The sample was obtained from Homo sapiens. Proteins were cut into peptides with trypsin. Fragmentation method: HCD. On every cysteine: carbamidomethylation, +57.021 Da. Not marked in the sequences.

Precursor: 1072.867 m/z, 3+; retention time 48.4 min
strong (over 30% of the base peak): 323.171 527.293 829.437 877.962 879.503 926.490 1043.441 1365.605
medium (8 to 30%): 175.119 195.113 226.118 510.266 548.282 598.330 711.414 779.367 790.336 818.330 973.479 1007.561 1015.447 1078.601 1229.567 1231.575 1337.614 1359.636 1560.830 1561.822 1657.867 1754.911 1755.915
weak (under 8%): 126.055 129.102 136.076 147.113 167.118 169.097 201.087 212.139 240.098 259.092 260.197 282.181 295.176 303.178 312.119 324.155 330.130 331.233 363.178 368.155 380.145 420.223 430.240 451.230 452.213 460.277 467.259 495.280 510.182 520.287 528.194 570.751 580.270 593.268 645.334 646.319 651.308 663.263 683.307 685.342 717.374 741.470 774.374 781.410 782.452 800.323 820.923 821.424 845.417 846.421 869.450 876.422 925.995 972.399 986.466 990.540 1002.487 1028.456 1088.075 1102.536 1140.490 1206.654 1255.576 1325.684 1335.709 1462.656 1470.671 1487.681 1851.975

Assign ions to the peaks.
879.503  y9+
527.293  y5+
1365.605  b13+
829.437  y16++
926.490  y18++
1043.441  b10+
877.962  y17++
323.171  int(PPQ)
818.330  b7+
1657.867  y16+
598.330  y6+
548.282  int(PGAPPQ)
1078.601  y11+
1337.614  a13+
1007.561  y10+
175.119  y1+
790.336  a7+
510.266  y5-NH3+
1755.915  y17+ iso1
1015.447  a10+
1754.911  y17+
226.118  int(PQ)
195.113  int(PP)
711.414  y7+
1335.709  y13+
972.399  b9+
420.223  int(PPQP)
167.118  int(PP-CO)
1206.654  y12+
683.307  b13++
580.270  int(PPQQ[Deamidated]Q)
646.319  int(PPPPQQ[Deamidated])
282.181  int(PAL)
821.424  y16-NH3++ iso1
495.280  y10-H2O++
169.097  int(AP)
136.076  imm(Y)
368.155  int(TEH)
1462.656  b14+
430.240  y4+
820.923  y16-NH3++
363.178  int(HPGA)
570.751  b11++
1140.490  b11+
869.450  y17-NH3++
452.213  int(PPQQ[Deamidated])
782.452  y8+
663.263  b6-H2O+
1851.975  y18+
201.087  int(EA)
651.308  int(PPQQ[Deamidated]QA)
990.540  y10-NH3+
800.323  b7-H2O+
380.145  b3+

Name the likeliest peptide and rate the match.
YSEATEHPGAPPQPPPPQQ[Deamidated]QAQPALAPPSAR
Conf.: 85%
Close rivals: YSEATEHPGAPPQPPPPQ[Deamidated]QQAQPALAPPSAR, probability 10%

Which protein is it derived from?
Microtubule-associated protein 6 (MAP6, Q96JE9), residues 33 to 63.

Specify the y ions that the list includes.
y1, y4, y5, y6, y7, y8, y9, y10, y11, y12, y13, y16, y17 and y18.

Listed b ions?
b3, b7, b9, b10, b11, b13 and b14.

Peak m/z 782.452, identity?
m/z: 782.452 | Ion: y8+ | Description: the last 8 residues (ALAPPSAR), charge 1+